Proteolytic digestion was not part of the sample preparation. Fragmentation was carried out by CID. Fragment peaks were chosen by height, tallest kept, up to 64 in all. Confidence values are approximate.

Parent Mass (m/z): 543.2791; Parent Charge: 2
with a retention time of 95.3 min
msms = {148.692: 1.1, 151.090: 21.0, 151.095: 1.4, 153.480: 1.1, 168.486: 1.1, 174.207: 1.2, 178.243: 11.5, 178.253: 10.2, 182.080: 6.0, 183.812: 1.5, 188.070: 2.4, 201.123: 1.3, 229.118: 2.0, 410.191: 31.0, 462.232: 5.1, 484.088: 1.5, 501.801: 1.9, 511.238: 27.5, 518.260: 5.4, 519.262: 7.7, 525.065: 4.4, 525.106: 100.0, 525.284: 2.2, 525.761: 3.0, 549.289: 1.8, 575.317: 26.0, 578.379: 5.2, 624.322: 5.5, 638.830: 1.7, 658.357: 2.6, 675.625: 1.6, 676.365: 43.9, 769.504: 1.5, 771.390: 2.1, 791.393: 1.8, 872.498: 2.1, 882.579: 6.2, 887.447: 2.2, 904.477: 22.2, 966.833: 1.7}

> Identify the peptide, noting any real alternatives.
NSLFLTDLY
Estimated confidence: firm
Runners-up: none found

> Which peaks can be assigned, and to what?
182.080 -> y1; 201.123 -> int(SL); 229.118 -> int(DL); 410.191 -> y3; 462.232 -> b4; 511.238 -> y4; 575.317 -> b5; 624.322 -> y5; 658.357 -> b6-H2O; 676.365 -> b6; 771.390 -> y6; 791.393 -> b7; 887.447 -> b8-NH3; 904.477 -> b8

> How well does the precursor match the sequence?
Theoretical m/z 543.2793; mass error -0.4 ppm.

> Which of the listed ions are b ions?
b4, b5, b6, b7 and b8.

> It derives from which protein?
Septin-2 (SEPTIN2, Q15019), residues 55 to 63; the same sequence is also encoded elsewhere (other genes: 2).

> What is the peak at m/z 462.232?
m/z 462.232 is labelled b4, which refers to the first 4 residues (NSLF), charge 1+.